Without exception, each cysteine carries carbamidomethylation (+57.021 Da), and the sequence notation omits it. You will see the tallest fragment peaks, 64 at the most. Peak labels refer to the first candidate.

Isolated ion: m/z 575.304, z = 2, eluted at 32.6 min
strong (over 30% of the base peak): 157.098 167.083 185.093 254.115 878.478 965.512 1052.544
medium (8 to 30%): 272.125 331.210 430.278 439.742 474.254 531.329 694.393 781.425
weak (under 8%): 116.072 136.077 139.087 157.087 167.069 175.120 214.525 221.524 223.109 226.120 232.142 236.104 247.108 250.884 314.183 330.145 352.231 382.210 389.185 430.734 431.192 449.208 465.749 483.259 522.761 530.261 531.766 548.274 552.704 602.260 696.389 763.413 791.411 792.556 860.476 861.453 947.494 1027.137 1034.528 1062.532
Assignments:
175.120: y1
232.142: y2
331.210: y3
430.278: y4
531.329: y5
694.393: y6
781.425: y7
878.478: y8
439.742: y8(2+)
965.512: y9
483.259: y9(2+)
1052.544: y10
185.093: b2
272.125: b3
314.183: y3-NH3
763.413: y7-H2O
382.210: y7-H2O(2+)
861.453: y8-NH3
430.734: y8-H2O(2+)
947.494: y9-H2O
474.254: y9-H2O(2+)
1034.528: y10-H2O
167.083: b2-H2O
254.115: b3-H2O
157.098: a2
449.208: internal-PSYT
548.274: internal-PSYTV
136.077: immonium Y
Proposed sequence: PSSPSYTVVGR (0.99)
PTMs: none; Calculated monoisotopic mass: 1148.5826 Da; Bonds covered: 10 of 10; From protein: Protein CIMAP1D (CIMAP1D, Q3SX64); Protein positions: 178-188; Protein's organism: Homo sapiens; Observed mass: 1148.593 Da; Order not fixed by the main ion series: none

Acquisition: Organism of origin: Homo sapiens. Digestion protease: trypsin. MS/MS fragmentation: HCD.